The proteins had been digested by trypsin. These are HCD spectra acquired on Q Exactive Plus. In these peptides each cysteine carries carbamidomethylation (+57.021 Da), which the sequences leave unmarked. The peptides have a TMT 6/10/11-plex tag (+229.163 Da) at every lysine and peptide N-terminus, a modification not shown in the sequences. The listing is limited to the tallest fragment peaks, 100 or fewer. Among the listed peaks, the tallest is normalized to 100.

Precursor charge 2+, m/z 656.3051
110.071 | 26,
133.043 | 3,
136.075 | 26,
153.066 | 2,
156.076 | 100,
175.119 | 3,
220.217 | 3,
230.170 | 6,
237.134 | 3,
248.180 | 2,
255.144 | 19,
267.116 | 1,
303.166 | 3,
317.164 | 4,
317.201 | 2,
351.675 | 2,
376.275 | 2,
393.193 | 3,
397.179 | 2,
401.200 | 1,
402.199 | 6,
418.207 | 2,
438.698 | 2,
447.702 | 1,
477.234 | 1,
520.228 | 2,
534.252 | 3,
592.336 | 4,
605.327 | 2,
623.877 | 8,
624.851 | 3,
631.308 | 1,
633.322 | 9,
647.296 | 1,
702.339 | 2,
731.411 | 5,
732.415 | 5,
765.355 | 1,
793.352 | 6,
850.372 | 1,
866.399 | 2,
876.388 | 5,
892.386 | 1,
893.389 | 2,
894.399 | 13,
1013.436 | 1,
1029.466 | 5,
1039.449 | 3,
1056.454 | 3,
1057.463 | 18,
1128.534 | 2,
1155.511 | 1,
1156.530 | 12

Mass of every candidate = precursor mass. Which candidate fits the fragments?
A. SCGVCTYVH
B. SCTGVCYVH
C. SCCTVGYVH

SCGVCTYVH, labeled A. Matched b and y ions by option: 11 for A, 8 for B and 8 for C.

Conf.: secure
What each peak is: 156.076 = y1 | 110.071 = imm H | 136.075 = imm Y | 255.144 = y2 | 1057.463 = b7 | 894.399 = b6 | 1156.530 = b8 | 633.322 = b4 | 230.170 = tag ion | 793.352 = b5 | 1029.466 = a7 | 876.388 = b6-H2O | 1039.449 = b7-H2O | 237.134 = y2-H2O | 133.043 = imm C(cam) | 534.252 = b3 | 1128.534 = a8 | 605.327 = a4 | 317.201 = b1 | 418.207 = y3 | 866.399 = a6 | 647.296 = precursor-H2O²⁺ | 477.234 = b2 | 765.355 = a5